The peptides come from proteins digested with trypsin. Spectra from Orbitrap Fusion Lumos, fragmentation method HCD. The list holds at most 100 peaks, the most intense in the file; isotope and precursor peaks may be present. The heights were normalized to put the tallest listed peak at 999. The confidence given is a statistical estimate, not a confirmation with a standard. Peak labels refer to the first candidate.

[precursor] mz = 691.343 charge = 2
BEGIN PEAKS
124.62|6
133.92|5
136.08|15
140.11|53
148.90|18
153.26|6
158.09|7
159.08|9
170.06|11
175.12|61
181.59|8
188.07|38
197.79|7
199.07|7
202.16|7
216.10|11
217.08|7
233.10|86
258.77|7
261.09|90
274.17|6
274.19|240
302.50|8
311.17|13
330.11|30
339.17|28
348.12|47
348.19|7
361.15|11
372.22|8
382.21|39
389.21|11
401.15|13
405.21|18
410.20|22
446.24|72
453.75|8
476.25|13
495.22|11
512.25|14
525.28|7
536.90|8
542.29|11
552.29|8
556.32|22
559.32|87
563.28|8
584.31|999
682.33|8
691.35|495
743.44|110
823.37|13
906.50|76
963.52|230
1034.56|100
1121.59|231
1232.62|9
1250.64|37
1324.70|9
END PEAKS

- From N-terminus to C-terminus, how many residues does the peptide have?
  12 residues long.

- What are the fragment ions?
  y(1) = 175.12, y(2) = 274.19, y(3) = 389.21, y(4) = 446.24, y(5) = 559.32, y(6) = 743.44, y(7) = 906.50, y(7)^2 = 453.75, y(8) = 963.52, y(9) = 1034.56, y(10) = 1121.59, y(11) = 1250.64, b(2) = 261.09, b(3) = 348.12, b(7) = 823.37, y(1)-17 = 158.09, y(5)-17 = 542.29, y(10)-18^2 = 552.29, y(11)-18 = 1232.62, b(3)-18 = 330.11, b(4)-18 = 401.15, a(2) = 233.10, precursor-18^2 = 682.33, internal SA = 159.08, internal ES-18 = 199.07, internal SAG = 216.10, internal ES = 217.08, internal YK[+56.0262] = 348.19, internal GYK[+56.0262] = 405.21, internal AGYK[+56.0262] = 476.25, immonium Y = 136.08

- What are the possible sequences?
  {"MESAGYK[+56.0262]IGDVR": "probable"}